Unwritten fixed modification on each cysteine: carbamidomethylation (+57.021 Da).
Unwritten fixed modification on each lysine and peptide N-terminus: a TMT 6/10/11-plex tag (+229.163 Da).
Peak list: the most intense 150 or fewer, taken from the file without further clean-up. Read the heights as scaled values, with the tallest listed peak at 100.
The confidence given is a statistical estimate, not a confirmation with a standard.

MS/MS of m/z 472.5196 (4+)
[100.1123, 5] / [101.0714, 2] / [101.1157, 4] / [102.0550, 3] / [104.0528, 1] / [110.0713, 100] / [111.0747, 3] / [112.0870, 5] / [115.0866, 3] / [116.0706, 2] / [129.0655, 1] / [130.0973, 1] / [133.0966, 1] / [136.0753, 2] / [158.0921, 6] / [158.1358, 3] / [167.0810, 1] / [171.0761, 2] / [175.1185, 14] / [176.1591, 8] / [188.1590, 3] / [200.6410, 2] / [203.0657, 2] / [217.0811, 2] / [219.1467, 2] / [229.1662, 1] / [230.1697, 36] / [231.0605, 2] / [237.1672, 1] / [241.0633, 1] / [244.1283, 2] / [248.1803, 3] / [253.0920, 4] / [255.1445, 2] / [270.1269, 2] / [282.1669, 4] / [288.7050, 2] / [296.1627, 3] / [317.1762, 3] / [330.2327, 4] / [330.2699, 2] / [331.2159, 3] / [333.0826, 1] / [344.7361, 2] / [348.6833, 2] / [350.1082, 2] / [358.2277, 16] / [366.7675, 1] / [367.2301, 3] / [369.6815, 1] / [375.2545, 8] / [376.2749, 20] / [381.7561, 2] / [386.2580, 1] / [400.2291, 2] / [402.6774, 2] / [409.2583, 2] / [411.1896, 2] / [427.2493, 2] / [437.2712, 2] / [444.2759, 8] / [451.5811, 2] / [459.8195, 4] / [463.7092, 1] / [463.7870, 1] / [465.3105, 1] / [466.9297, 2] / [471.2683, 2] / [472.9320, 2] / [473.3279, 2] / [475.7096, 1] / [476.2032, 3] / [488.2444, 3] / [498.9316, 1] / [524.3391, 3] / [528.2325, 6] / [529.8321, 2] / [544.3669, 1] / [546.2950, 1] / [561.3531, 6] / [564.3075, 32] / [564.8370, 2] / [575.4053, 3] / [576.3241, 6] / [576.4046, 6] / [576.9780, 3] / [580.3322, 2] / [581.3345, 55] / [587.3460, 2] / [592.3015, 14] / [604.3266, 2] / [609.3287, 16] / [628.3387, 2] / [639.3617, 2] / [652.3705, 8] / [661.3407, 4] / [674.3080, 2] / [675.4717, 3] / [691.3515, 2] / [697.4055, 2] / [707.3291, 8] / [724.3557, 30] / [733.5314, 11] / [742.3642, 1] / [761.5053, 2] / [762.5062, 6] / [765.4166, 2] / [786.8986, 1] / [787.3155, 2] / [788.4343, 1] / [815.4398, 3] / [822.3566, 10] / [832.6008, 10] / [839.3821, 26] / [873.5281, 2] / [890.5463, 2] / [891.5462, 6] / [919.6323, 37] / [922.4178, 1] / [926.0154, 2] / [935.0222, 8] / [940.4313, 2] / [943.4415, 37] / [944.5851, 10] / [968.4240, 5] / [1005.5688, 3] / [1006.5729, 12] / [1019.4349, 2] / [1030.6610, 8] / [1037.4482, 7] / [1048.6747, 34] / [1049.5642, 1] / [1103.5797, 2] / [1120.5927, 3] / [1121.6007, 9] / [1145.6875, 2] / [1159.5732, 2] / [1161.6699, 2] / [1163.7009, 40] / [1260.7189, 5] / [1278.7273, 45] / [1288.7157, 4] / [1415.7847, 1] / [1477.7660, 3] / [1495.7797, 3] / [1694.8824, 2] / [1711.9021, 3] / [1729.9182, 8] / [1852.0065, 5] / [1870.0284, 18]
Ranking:
1) QNHDDESVKK: 99%
PTMs: only the fixed ones | Error: +1.4 ppm | Matched intensity: 59%
Explained peaks: 376.2749 y1, 733.5314 y2, 832.6008 y3, 919.6323 y4, 1048.6747 y5, 1163.7009 y6, 1278.7273 y7, 1415.7847 y8, 765.4166 y9^2, 358.2277 b1, 609.3287 b3, 724.3557 b4, 839.3821 b5, 968.4240 b6, 528.2325 b7^2, 1030.6610 y5-H2O, 1145.6875 y6-H2O, 1260.7189 y7-H2O, 592.3015 b3-NH3, 296.1627 b3-H2O^2, 707.3291 b4-NH3, 822.3566 b5-NH3, 411.1896 b5-H2O^2, 475.7096 b6-H2O^2, 476.2032 b6-NH3^2, 1037.4482 b7-H2O, 330.2327 a1, 444.2759 a2, 581.3345 a3, 940.4313 a6, 203.0657 int(DD-CO), 217.0811 int(ES), 231.0605 int(DD), 253.0920 int(HD), 544.3669 int(SVK), 101.0714 imm(Q), 102.0550 imm(E), 110.0713 imm(H), 230.1697 tag ion, 111.0747 imm(H) isotope

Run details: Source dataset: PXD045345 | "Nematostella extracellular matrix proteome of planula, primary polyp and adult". The specimen is from Nematostella vectensis. Recorded for this sample: material: decellularized mesoglea (extracellular matrix). Digest: trypsin. Spectra from Q Exactive.